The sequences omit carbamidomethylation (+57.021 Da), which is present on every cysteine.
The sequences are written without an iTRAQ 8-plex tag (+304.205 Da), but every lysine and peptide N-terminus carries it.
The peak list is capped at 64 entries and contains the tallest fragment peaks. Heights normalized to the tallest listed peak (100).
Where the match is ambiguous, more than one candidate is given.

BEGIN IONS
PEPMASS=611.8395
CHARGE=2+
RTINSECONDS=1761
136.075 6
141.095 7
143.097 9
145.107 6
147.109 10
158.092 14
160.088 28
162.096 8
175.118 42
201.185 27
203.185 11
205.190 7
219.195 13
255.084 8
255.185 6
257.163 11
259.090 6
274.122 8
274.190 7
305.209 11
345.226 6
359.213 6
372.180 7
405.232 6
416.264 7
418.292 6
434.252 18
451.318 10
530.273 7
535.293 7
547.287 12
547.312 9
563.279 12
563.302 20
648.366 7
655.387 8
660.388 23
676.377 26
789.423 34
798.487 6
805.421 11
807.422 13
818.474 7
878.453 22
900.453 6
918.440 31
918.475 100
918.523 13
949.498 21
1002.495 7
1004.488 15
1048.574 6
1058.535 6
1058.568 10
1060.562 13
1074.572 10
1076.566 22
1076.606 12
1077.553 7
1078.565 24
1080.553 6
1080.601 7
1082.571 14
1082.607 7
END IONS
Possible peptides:
#1 EELMAAVR, 99%
Calculated mass: 1221.6694 Da
Precursor error: -4.1 ppm
Share of listed intensity explained: 34%
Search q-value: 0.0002
Organism: Mus musculus
Observed mass: 1221.664 Da
Order not fixed by the main ion series: none
Peak assignments:
y(1)-NH3 158.09
y(1) 175.12
y(2)-NH3 257.16
internal-MAA 274.12
y(2) 274.19
y(3) 345.23
y(4) 416.26
b(1) 434.25
y(5)-NH3 530.27
a(2) 535.29
y(5) 547.31
b(2) 563.30
y(6) 660.39
b(3) 676.38
y(7) 789.42
b(4) 807.42
b(5) 878.45
b(6) 949.50
b(7) 1048.57

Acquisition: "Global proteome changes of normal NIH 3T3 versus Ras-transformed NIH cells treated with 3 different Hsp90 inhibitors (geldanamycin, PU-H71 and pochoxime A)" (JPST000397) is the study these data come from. Derived from Mus musculus. Conditions of this sample: material: cultured fibroblast cells; time: 24 h treatment; medium: DMEM with 10% fetal bovine serum; mixed in run: normal NIH-3T3 and Ras-transformed NIH-3T3 cells treated with vehicle (DMSO), geldanamycin, PU-H71 or pochoxime A. Cleaved with trypsin. Instrument = TripleTOF 5600.